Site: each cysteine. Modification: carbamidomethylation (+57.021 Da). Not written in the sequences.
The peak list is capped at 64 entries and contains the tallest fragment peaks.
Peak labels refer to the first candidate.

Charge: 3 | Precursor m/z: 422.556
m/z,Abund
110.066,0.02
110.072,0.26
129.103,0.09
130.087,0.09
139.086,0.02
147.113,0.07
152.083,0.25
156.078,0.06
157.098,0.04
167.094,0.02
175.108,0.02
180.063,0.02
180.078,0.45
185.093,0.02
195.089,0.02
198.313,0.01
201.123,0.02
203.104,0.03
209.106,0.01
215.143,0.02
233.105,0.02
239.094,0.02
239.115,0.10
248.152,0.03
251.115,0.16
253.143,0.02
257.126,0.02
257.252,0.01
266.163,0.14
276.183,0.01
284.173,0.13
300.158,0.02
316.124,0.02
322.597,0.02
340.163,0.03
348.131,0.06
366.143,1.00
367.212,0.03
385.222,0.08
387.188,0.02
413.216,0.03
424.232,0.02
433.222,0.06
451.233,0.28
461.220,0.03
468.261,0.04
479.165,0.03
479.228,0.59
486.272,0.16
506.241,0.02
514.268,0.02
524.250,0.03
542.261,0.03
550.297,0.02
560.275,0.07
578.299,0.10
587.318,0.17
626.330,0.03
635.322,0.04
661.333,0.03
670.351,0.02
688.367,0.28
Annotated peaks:
m/z 110.072: immonium H
m/z 129.103: y(1)-H2O
m/z 130.087: y(1)-NH3
m/z 147.113: y(1)
m/z 152.083: a(1)
m/z 175.108: internal TT-CO
m/z 180.078: b(1)
m/z 185.093: internal TT-H2O
m/z 201.123: internal VT
m/z 203.104: internal TT
m/z 233.105: b(2)-H2O
m/z 239.115: internal TH
m/z 251.115: b(2)
m/z 266.163: y(2)-H2O
m/z 284.173: y(2)
m/z 300.158: internal ADI
m/z 340.163: internal TTH
m/z 348.131: b(3)-H2O
m/z 366.143: b(3)
m/z 367.212: y(3)-H2O
m/z 385.222: y(3)
m/z 451.233: a(4)
m/z 461.220: b(4)-H2O
m/z 468.261: y(4)-H2O
m/z 479.228: b(4)
m/z 486.272: y(4)
m/z 560.275: b(10)^2
m/z 578.299: b(5)
m/z 587.318: y(5)
m/z 661.333: b(6)-H2O
m/z 670.351: y(6)-H2O
m/z 688.367: y(6)
Putative peptide: [+42.0106]-HADIVTTTTHK - 99%
Molecular formula: C54H88N16O19
Monoisotopic mass: 1264.6412 Da
Intensity explained: 87%
Bonds covered: 10 of 10
Source protein: Serine hydroxymethyltransferase, mitochondrial (SHMT2, P34897)
Location: 270-280
Species: Homo sapiens
Observed mass: 1264.646 Da

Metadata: In terms of species, the sample is from Homo sapiens. The proteins were cleaved with trypsin. Ion dissociation was performed by HCD.